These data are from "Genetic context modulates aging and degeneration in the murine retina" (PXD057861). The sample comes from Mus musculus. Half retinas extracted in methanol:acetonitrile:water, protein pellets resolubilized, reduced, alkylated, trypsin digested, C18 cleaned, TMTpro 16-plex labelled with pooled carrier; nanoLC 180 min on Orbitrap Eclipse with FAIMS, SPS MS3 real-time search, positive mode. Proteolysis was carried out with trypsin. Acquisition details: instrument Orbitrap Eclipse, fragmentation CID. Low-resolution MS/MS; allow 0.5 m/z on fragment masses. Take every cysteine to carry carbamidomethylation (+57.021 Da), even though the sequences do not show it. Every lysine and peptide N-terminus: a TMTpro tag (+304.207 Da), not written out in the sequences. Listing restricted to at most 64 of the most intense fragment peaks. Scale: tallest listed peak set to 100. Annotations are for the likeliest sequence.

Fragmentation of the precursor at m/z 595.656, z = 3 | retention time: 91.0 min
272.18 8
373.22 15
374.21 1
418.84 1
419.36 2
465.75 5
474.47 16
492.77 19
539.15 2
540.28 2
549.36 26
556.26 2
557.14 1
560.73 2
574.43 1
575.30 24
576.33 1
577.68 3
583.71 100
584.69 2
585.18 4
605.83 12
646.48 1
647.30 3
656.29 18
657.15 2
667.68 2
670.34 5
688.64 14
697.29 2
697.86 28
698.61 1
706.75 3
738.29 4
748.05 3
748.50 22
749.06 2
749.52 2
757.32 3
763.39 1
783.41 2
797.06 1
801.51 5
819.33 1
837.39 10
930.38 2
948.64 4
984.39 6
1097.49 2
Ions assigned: 272.18 y2 +PR, 373.22 y3 +T, 575.30 y5 +TT, 801.51 y7 +LL, 948.64 y8 +F, 738.29 b4, 837.39 b5 +V, 419.36 b5++, 984.39 b6 +F, 492.77 b6++, 549.36 b7++ +L, 605.83 b8++ +L, 656.29 b9++ +T, 706.75 b10++ +T, 757.32 b11++ +T, 670.34 y6-H2O, 465.75 y8-H2O++, 540.28 b7-H2O++, 647.30 b9-H2O++, 697.86 b10-H2O++, 748.50 b11-H2O++, 474.47 y4 or y8++, 374.21 y3 M+1, 576.33 y5 M+1
Peptide: CSEGVFLLTTTPR
Conf.: 0.99
Modified residues: only the fixed ones | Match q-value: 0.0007 | Precursor neutral mass: 1783.946 Da | Stretches of unproven order: C1-G4, P12-R13